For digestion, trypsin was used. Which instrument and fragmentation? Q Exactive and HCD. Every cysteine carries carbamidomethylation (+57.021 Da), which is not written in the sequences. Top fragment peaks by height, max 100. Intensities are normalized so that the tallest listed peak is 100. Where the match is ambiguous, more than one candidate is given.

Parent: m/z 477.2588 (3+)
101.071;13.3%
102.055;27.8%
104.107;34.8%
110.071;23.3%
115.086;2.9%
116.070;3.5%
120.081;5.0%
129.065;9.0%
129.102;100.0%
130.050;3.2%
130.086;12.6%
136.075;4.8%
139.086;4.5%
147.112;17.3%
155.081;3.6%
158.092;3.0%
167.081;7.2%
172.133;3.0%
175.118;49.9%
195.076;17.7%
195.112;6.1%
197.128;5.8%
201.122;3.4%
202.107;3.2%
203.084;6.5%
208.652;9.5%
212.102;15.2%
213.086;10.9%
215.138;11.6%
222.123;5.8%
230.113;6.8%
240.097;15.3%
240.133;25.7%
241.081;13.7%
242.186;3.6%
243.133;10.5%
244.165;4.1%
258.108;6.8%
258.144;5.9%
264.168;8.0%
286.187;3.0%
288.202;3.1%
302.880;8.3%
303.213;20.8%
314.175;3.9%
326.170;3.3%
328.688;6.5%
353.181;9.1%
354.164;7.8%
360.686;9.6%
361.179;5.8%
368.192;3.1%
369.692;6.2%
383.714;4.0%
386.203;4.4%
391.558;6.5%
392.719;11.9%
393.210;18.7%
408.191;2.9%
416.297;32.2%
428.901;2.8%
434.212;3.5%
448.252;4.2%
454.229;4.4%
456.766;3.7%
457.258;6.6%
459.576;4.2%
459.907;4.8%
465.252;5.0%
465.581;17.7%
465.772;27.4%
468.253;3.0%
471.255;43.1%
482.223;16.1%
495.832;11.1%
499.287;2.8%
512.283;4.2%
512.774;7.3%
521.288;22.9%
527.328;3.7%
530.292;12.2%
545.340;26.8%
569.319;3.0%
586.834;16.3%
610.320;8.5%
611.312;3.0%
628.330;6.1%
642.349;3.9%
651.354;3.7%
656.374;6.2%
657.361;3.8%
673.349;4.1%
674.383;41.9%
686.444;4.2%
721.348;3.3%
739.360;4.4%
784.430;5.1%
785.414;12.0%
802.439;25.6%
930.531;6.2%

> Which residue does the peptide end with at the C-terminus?
Arginine, R.

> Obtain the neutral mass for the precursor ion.
The neutral mass is 1428.755 Da, from (m/z − 1.00728) × 3.

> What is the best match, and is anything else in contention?
- QELEKQEELKR | 0.99

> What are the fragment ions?
y1	175.12
precursor-18(3+)	471.26
y5	674.38
y3	416.30
imm E	102.06
y7(2+)	465.77
y4	545.34
internal-EK-18	240.13
y6	802.44
y8-18(2+)	521.29
y2	303.21
y6-17(2+)	393.21
y9(2+)	586.83
b4-18	482.22
b2-18	240.10
b2-17	241.08
a1	101.07
y8(2+)	530.29
y6-17	785.41
y6-18(2+)	392.72
internal-EL-28	215.14
internal-EL	243.13
y3(2+)	208.65
b3-18	353.18
b5-18	610.32
y4-18(2+)	264.17
b3-17	354.16
b2	258.11
a2	230.11
y7-17(2+)	457.26
y9(3+)	391.56
y5-18(2+)	328.69
y5-18	656.37
y7	930.53
b6-18(2+)	369.69
b5	628.33
internal-EK	258.14
y6-18	784.43
b6-17	739.36
internal-EKQ	386.20
y10-18(2+)	642.35
y5-17	657.36
y4-18	527.33
y7-18(2+)	456.77
y10(2+)	651.35
internal-LK	242.19
b7-18(2+)	434.21
internal-EKQ-18	368.19
y1-17	158.09
y2-17	286.19
internal-LEKQ	499.29